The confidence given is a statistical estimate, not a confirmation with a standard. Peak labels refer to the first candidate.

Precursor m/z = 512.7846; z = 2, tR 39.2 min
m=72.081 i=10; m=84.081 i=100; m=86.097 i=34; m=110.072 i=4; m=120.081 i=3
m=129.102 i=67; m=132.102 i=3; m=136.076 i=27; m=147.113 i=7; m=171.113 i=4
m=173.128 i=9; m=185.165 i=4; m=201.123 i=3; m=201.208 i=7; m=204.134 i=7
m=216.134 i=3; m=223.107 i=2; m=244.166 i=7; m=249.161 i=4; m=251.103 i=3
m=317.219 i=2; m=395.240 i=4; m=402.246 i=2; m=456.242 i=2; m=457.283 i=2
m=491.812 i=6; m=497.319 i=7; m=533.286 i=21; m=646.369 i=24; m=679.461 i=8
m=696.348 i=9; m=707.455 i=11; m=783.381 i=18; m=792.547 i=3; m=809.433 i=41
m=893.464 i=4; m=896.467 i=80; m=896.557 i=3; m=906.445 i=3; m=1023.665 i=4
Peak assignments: 84.081 -> Imm-K-NH3, 86.097 -> Imm-L/I, 132.102 -> y1, 136.076 -> Imm-Y, 216.134 -> b2, 223.107 -> SY-CO internal, 251.103 -> SY internal, 402.246 -> y3, 533.286 -> y4, 646.369 -> y5, 809.433 -> y6, 893.464 -> b7, 896.467 -> y7
Proposed peptide: KSYLMNRL
Certainty: 99%
PTMs: none
Calculated mass: 1023.5535 Da
Precursor mass error: +1.1 ppm
Matched intensity: 61%
Source protein: Guanylate-binding protein 4 (GBP4, Q96PP9)
Protein positions: 66-73
Protein's organism: Homo sapiens
Precursor neutral mass: 1023.555 Da
Stretches of unproven order: N6-R7

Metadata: The origin of the sample is Homo sapiens. The sample: material: ovarian tumor tissue; clinical group: high-grade serous ovarian carcinoma; extract: MHC class I immunoprecipitated peptides (W6/32). Protease treatment was omitted before the peptides were measured. Instrument for these spectra: Q Exactive HF.